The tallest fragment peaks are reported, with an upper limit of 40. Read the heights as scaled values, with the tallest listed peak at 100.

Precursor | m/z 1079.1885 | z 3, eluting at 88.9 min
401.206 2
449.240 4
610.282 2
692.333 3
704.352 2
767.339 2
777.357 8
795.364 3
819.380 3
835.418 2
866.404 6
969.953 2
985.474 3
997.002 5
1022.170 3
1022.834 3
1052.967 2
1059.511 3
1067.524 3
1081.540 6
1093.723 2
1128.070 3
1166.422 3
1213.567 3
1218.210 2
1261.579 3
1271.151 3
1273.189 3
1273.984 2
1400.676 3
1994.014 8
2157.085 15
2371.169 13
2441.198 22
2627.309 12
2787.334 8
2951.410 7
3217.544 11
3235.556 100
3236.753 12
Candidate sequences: {"ATLYC(cam)SVADVYPASHLQIQWLDGETELR": 0.90}
Modified residues: carbamidomethylation on C5 | Theoretical neutral mass: 3234.5656 Da | Mass error: -6.8 ppm | Measured neutral mass: 3234.544 Da
Ions assigned:
401.206 2 none
449.240 4 b4
610.282 2 none
692.333 3 none
704.352 2 y6
767.339 2 none
777.357 8 b7-H2O
795.364 3 b7
819.380 3 y7
835.418 2 none
866.404 6 b8
969.953 2 none
985.474 3 none
997.002 5 y17++
1022.170 3 none
1022.834 3 none
1052.967 2 none
1059.511 3 b19++
1067.524 3 none
1081.540 6 none
1093.723 2 none
1128.070 3 y19++
1166.422 3 none
1213.567 3 none
1218.210 2 none
1261.579 3 none
1271.151 3 none
1273.189 3 none
1273.984 2 none
1400.676 3 none
1994.014 8 none
2157.085 15 none
2371.169 13 none
2441.198 22 y21
2627.309 12 y23
2787.334 8 y24
2951.410 7 none
3217.544 11 none
3235.556 100 parent
3236.753 12 none

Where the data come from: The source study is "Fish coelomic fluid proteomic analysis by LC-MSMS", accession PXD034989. Protease for the digest: trypsin. Which instrument? timsTOF Pro.